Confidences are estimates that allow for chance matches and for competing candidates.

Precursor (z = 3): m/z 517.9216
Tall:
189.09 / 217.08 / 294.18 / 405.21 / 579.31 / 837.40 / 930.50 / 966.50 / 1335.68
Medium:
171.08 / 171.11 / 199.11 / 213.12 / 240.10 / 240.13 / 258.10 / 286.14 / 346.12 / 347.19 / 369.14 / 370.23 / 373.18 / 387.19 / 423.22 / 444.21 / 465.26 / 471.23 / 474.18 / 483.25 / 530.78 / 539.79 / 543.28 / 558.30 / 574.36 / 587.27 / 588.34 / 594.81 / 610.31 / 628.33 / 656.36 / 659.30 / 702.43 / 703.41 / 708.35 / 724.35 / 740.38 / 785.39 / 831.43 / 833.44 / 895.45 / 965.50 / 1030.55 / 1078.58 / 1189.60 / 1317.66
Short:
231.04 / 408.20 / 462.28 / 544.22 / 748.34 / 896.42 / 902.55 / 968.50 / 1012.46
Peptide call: SEEQLKEEGVEFK, probability 99%
Mods: none
Formula: C67H106N16O26
Calculated mass: 1550.7464 Da
Mass error: -2.2 ppm
Backbone bonds with an ion: 9 of 12
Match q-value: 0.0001
From protein: Dihydrolipoyl dehydrogenase, mitochondrial (Dld, Q6P6R2)
Protein's organism: Rattus norvegicus
Neutral mass: 1550.743 Da
Stretches of unproven order: S1-E2, G9-V10, F12-K13
Ions assigned: a2 189.09; b2 217.08; int EGV 286.14; y2 294.18; b3 346.12; int KEE 387.19; y3-H2O 405.21; y3 423.22; int KEEG 444.21; b4 474.18; y8^2 483.25; y9^2 539.79; y5 579.31; b5 587.27; y10-H2O^2 594.81; y6 708.35; y12-NH3^2 724.35; y7 837.40; y8 965.50; b9-H2O 1012.46; y9 1078.58; y10-NH3 1189.60; y11-H2O 1317.66; y11 1335.68

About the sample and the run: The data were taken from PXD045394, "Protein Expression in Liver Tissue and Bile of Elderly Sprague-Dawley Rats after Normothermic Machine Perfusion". In terms of species, the sample is from Rattus norvegicus. Peptides were produced with trypsin as the protease. Instrument = impact II.